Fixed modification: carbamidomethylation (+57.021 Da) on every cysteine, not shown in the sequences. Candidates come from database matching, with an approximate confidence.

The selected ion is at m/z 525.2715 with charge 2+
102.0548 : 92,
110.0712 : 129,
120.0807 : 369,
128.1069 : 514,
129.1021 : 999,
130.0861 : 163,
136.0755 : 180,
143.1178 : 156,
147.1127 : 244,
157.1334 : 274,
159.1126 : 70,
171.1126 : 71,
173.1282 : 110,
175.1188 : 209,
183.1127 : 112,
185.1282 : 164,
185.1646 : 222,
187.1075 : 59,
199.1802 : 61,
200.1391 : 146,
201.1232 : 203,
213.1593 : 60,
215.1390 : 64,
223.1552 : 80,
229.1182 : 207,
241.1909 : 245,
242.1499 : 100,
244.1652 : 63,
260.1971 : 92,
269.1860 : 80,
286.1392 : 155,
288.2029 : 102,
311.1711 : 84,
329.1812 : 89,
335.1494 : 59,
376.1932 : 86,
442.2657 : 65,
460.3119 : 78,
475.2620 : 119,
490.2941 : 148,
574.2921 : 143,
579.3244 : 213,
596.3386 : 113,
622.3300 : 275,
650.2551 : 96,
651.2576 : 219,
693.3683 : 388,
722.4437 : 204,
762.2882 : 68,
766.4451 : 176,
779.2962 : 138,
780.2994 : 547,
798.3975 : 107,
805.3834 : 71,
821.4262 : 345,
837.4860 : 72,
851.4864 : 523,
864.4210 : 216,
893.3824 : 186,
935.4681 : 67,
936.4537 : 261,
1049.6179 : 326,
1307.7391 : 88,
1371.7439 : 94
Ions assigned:
175.1188	y1
376.1932	y3
475.2620	y4
622.3300	y5
693.3683	y6
821.4262	y8
936.4537	y9
229.1182	b2
286.1392	b3
201.1232	a2
120.0807	Imm-F
Suggested sequence: LDGAAFVSNR
Assignment confidence: high, 99%
Other candidates: -
Bond coverage: 8 of 9
Precursor neutral mass: 1048.528 Da
Order not fixed by the main ion series: S8-N9

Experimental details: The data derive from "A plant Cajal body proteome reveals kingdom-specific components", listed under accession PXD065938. Sample from Nicotiana benthamiana. Recorded for this sample: material: leaf nuclear fractions and isolated Cajal bodies; extract: fluorescence-activated sorted nuclei and particles, crosslink reversed; method: label-free, Orbitrap Exploris 480, top20 HCD; pooled peak list. The proteins were cleaved with trypsin. Charge deconvolution was applied to those fragments whose charge was readable.